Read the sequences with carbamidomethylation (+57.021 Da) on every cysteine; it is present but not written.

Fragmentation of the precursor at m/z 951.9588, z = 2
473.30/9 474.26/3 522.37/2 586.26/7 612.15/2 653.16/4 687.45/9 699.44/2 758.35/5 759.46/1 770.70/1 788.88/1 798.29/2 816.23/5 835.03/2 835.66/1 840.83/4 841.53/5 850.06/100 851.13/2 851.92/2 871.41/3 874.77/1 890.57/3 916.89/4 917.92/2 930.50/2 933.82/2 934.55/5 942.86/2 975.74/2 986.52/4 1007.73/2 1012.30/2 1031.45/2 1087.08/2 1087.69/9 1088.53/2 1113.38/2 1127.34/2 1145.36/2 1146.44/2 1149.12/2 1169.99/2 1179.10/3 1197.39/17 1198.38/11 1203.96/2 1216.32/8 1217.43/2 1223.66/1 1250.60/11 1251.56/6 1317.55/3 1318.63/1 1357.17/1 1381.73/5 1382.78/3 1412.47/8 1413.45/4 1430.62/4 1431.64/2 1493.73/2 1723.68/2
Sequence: GFPGYMYTDLATIYER[+6.0201]
Match confidence: very high, 99%
Modified residues: a heavy SILAC label on R16
Calculated monoisotopic mass: 1901.8965 Da
Share of listed intensity explained: 71%
Bonds covered: 10 of 15
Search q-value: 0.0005
Order taken from the database: G1-F2, P3-Y5, Y14-R16
Ion assignments: 473.30 -> y3; 474.26 -> y3 M+1; 522.37 -> b5; 586.26 -> y4; 653.16 -> b6; 687.45 -> y5; 758.35 -> y6; 759.46 -> y6 M+1; 798.29 -> b7-H2O; 816.23 -> b7; 840.83 -> y14-H2O++; 850.06 -> y14++; 871.41 -> y7; 986.52 -> y8; 1087.69 -> y9; 1088.53 -> y9 M+1; 1145.36 -> b10; 1146.44 -> b10 M+1; 1216.32 -> b11; 1217.43 -> b11 M+1; 1250.60 -> y10; 1251.56 -> y10 M+1; 1317.55 -> b12; 1318.63 -> b12 M+1; 1381.73 -> y11; 1382.78 -> y11 M+1; 1412.47 -> b13-H2O; 1413.45 -> b13-H2O M+1; 1430.62 -> b13; 1431.64 -> b13 M+1

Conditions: The sample derives from Mus musculus. Conditions of this sample: strain: TtT/GF; material: cultured cells; silac mix: vehicle (light) and SB431542 TGFβ receptor I inhibitor (heavy); fraction: fraction 4. Proteins were subjected to digestion with trypsin. Source instrument: LTQ Orbitrap. Expect fragment mass errors of up to 0.5 m/z.